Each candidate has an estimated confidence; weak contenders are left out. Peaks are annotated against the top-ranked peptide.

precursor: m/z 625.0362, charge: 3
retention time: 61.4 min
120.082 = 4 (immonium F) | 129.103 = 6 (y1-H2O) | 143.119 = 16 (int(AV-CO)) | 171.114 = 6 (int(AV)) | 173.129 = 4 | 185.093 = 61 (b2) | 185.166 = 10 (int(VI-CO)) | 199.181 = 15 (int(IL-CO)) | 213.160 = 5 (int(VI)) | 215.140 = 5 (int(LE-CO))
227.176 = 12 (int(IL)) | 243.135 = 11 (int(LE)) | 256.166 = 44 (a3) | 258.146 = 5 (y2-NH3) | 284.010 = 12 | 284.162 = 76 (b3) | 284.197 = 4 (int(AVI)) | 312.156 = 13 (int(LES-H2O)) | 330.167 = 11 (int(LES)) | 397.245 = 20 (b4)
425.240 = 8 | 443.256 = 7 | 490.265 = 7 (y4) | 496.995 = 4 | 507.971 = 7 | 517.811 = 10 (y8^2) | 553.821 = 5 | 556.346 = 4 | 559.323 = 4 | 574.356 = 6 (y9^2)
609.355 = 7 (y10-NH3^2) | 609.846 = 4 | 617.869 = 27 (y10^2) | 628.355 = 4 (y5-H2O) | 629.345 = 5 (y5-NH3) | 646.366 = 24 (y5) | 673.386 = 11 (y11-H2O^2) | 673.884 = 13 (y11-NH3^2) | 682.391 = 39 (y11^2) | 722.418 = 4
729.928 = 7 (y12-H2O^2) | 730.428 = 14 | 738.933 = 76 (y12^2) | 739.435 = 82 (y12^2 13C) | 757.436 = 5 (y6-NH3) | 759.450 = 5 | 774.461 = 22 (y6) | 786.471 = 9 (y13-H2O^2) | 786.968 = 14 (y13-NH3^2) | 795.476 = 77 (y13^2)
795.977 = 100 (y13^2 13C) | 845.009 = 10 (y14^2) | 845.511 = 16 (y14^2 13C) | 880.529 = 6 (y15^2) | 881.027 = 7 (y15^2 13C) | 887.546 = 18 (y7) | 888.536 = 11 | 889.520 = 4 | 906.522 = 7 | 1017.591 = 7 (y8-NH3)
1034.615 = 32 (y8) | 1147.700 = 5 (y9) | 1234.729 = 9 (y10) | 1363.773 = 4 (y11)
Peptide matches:
1. [Acetyl]-AAVILESIFLKRSQQK (high)
Calculated monoisotopic mass: 1872.0833 Da | Error: +1.9 ppm | Matched intensity: 90% | Cleavages seen: 12 of 15 | Precursor neutral mass: 1872.087 Da

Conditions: The sample under study is from Homo sapiens. The peptides result from digestion with trypsin. Peptides were fragmented with HCD.